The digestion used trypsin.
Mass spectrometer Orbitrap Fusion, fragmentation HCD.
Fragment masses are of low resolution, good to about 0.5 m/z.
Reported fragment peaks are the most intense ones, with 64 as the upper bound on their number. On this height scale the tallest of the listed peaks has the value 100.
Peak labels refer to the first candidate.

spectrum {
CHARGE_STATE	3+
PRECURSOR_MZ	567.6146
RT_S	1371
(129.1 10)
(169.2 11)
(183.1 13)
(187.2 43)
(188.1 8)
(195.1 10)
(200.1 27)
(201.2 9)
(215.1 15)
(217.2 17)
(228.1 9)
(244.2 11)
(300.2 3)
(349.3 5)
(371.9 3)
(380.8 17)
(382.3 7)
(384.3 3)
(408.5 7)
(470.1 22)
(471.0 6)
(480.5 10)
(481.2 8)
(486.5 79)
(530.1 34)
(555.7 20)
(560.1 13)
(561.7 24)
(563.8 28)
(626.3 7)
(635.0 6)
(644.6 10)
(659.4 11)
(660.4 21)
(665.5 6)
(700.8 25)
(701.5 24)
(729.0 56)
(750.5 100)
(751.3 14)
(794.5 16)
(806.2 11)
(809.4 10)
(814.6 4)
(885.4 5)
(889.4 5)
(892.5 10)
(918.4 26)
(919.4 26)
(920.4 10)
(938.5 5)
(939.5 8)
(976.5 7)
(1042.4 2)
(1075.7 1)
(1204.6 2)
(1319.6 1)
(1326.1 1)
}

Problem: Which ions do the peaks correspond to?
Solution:
mz,ion
659.4,y5
380.8,y6++ +T
889.4,y7 +E
976.5,y8 +S
1075.7,y9 +V
1204.6,y10 +E
1319.6,y11 +D
660.4,y11++
729.0,y12++ +H
486.5,y12+++
794.5,y13++ +M
382.3,b3 +IMH
626.3,b5 +DE
1042.4,b9
129.1,y1-H2O
217.2,a2
530.1,y4 or y13+++
561.7,prec-H2O+++

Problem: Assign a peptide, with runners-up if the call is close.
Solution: IMHDEVSETENIRK (0.99)